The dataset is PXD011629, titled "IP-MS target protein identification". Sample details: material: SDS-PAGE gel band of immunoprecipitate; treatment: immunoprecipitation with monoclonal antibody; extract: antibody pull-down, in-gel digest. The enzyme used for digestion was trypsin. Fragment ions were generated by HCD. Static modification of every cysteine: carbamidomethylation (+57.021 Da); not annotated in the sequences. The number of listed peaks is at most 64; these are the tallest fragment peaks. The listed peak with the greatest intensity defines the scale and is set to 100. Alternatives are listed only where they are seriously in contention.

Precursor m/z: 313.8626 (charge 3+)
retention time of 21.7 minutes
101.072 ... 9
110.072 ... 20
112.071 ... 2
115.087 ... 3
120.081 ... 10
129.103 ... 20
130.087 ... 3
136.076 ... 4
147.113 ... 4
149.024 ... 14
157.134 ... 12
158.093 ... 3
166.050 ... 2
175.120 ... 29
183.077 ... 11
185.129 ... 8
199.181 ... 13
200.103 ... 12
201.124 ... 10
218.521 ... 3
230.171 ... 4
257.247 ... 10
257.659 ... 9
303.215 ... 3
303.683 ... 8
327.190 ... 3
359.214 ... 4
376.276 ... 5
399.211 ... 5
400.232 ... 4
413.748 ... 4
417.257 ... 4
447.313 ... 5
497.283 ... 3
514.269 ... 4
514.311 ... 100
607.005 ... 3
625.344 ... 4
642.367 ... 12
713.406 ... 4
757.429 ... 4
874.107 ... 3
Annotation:
mz,ion
101.07,imm. Q
157.13,int. LA-CO
158.09,y1-NH3
175.12,y1
185.13,int. LA
199.18,a2
200.10,int. AQ
257.66,y4++
303.22,y2
400.23,y3-NH3
413.75,y7++
417.26,y3
497.28,y4-NH3
514.31,y4
625.34,y5-NH3
642.37,y5
713.41,y6
Peptide candidates:
- LLAQPNKR	99%
Modified residues: none; Elemental formula: C41H74N14O11; Calculated mass: 938.5661 Da; Intensity explained: 58%; Bond coverage: 7 of 7; Precursor neutral mass: 938.566 Da